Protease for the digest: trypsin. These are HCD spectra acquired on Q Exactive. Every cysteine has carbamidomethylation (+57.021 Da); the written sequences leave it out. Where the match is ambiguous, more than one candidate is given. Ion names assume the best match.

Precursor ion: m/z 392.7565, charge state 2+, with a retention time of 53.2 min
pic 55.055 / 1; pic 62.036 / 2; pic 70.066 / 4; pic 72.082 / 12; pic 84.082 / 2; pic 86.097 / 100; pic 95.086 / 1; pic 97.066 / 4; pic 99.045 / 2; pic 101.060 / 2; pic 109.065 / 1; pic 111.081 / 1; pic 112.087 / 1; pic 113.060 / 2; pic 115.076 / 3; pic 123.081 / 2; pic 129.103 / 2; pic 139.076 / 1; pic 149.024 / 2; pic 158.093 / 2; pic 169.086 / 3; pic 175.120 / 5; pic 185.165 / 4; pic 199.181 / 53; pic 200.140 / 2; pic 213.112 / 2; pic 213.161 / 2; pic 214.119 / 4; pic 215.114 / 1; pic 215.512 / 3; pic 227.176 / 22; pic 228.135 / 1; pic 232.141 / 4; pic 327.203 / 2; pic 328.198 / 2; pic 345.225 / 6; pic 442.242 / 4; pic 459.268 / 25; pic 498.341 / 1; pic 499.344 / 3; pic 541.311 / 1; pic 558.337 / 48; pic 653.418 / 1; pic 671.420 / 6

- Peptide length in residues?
  7 residues long.

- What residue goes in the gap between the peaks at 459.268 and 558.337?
  A difference of 99.069 is observed; it matches valine (V), residue mass 99.068.

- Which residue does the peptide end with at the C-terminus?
  Arginine [R].

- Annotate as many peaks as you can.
  y1 = 175.120; y2 = 232.141; y3 = 345.225; y4 = 459.268; y5 = 558.337; y6 = 671.420; b2 = 227.176; y1-NH3 = 158.093; y2-NH3 = 215.114; y3-NH3 = 328.198; y4-NH3 = 442.242; y5-NH3 = 541.311; a2 = 199.181; LV-CO internal = 185.165; NL-CO internal = 200.140; LV internal = 213.161; VN internal = 214.119; NL internal = 228.135; LVN internal = 327.203; immonium V = 72.082; immonium L/I = 86.097; immonium R-NH3 = 112.087

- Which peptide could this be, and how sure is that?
  LLVNLGR (secure)